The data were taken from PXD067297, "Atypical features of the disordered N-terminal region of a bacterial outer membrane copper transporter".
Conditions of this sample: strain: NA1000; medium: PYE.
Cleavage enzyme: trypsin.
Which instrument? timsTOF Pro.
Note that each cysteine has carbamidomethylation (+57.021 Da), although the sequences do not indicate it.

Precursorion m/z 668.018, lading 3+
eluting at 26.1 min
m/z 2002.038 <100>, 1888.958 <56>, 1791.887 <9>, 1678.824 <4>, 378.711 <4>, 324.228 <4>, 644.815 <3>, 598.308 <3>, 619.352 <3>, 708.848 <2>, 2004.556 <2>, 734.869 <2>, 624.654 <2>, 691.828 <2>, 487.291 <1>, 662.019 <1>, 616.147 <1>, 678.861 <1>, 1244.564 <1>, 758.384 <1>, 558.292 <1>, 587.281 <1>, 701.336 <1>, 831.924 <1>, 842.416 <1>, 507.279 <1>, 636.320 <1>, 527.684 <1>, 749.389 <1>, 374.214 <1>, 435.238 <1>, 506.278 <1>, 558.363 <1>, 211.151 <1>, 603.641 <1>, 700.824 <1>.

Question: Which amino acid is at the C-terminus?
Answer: Arginine, R.

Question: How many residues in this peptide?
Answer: Its length is 17 residues.

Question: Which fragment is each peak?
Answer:
- 435.238: y3 +PYR
- 506.278: y4 +A
- 619.352: y5 +I
- 378.711: y6²⁺ +H
- 644.815: y11²⁺
- 708.848: y12²⁺ +Q
- 758.384: y13²⁺ +V
- 1678.824: y14 +Y
- 1791.887: y15 +I
- 1888.958: y16 +P
- 324.228: b3 +IPI
- 487.291: b4 +Y
- 749.389: y13-H2O²⁺
- 662.019: precursor-H2O³⁺
- 2002.038: precursor

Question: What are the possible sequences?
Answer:
#1 IPIYVQSSKDDHIAPYR, 99%